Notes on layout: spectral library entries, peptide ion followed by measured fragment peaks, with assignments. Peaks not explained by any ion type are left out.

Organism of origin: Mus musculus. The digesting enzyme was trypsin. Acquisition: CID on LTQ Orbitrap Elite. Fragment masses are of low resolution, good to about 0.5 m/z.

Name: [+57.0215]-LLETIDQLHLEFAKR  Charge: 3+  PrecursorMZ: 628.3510
<pre>
256.34|726 [a(2)]
284.18|340 [b(2)]
571.47|119 [y(9)++]
619.91|146 [y(10)-H2O++]
736.25|974 [y(12)++]
800.31|1000 [y(13)++]
</pre>
P(correct): 0.85